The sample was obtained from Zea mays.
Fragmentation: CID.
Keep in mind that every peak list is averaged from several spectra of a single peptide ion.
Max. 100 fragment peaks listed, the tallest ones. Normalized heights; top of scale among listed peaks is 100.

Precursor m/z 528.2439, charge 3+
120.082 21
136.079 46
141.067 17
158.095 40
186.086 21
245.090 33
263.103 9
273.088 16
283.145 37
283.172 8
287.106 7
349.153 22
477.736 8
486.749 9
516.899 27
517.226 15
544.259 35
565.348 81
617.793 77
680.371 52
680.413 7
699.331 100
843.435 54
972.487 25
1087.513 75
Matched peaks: y_4 565.348, y_4²⁺ 283.172, y_5 +D 680.371, y_6 +Y 843.435, y_7 +E 972.487, y_7²⁺ 486.749, y_8 +D 1087.513, y_8²⁺ 544.259, y_9²⁺ +F 617.793, y_10²⁺ +Y 699.331, b_2 +NA 186.086, b_3 +Y 349.153, y_7-H2O²⁺ 477.736, a_2 158.095, internal FD 263.103, Imm-F 120.082, Imm-Y 136.079
Interpretation: NAYFDEYDYRVK (prob. 99%)
Explained intensity: 81%; Bonds covered: 7 of 11